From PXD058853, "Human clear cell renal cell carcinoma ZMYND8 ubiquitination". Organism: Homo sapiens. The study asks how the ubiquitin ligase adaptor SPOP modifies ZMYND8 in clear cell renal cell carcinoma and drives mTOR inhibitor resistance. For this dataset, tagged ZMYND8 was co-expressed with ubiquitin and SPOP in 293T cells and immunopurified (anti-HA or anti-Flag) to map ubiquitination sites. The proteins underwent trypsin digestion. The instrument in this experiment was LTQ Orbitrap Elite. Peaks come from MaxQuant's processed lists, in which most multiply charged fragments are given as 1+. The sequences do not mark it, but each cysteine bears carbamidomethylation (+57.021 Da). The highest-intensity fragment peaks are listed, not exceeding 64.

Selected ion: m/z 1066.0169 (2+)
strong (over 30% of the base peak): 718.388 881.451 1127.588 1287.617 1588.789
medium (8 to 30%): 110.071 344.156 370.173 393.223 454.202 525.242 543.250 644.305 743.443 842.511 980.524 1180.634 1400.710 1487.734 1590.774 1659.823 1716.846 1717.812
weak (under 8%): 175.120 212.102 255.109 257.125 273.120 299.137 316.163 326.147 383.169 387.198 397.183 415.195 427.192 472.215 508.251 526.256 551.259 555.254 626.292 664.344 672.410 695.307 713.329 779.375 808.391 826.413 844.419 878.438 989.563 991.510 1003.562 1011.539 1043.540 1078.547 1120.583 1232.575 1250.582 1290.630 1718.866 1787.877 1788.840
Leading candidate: ASGGAAGATSLCFVYPLDFAR
Probability correct: 99%
Modified residues: only the fixed ones; Theoretical neutral mass: 2130.0204 Da; Cleavages seen: 15 of 20; Residues whose order the peaks leave open: A1-G4, P16-L17, F19-A20
Fragment matches: y_1 = 175.120, b_4-H2O = 255.109, internal GGAA = 257.125, b_4 = 273.120, a_5 = 316.163, b_5-H2O = 326.147, b_5 = 344.156, a_6 = 387.198, y_3 = 393.223, b_6-H2O = 397.183, b_6 = 415.195, b_7-H2O = 454.202, b_7 = 472.215, y_4 = 508.251, b_8-H2O = 525.242, b_8 = 543.250, b_9-H2O = 626.292, b_9 = 644.305, b_10-H2O = 713.329, y_6 = 718.388, b_11-H2O = 826.413, b_11 = 844.419, y_7 = 881.451, y_8 = 980.524, y_9 = 1127.588, b_14-H2O = 1232.575, b_14 = 1250.582, y_10 = 1287.617, y_11 = 1400.710, y_12 = 1487.734, y_13 = 1588.789, y_14 = 1659.823, y_15 = 1716.846, y_16 = 1787.877